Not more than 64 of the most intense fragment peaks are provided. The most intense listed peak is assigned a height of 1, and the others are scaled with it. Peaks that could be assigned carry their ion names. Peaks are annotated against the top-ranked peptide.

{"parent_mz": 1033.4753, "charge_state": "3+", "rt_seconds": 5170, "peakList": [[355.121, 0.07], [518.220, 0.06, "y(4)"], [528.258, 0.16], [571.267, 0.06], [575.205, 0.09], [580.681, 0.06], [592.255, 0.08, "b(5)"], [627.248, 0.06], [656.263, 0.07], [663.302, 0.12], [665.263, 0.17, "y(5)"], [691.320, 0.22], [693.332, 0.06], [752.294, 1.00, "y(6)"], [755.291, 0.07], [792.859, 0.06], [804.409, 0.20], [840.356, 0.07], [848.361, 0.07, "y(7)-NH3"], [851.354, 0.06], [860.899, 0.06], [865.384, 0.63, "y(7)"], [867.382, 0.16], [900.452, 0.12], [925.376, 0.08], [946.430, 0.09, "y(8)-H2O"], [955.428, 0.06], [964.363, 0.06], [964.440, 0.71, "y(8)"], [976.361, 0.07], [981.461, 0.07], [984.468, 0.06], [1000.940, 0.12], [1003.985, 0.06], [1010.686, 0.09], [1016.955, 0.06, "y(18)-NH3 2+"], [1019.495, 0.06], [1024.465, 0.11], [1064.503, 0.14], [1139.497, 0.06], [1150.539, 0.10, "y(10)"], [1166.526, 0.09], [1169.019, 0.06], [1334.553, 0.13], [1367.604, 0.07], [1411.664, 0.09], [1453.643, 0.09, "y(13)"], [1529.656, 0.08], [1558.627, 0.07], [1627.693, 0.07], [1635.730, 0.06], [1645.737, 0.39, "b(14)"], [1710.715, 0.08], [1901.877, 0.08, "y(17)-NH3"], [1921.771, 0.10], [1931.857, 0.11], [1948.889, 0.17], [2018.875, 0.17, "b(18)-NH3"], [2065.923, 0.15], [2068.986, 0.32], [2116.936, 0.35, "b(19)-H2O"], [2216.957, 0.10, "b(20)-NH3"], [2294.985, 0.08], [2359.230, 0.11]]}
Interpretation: [+27.9949]-TLYDAELSQMQSHISDTSVVLSM[+15.9949]DNNR
How sure: very weak
Not ruled out: T[+27.9949]LYDAELSQMQSHISDTSVVLSM[+15.9949]DNNR [very weak]
The peaks do not settle the modification site.

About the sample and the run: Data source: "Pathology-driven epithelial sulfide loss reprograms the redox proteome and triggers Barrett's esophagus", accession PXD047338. Species: Homo sapiens. Sample conditions: material: esophageal biopsy. The protease here was trypsin. Instrument of acquisition: timsTOF Pro 2.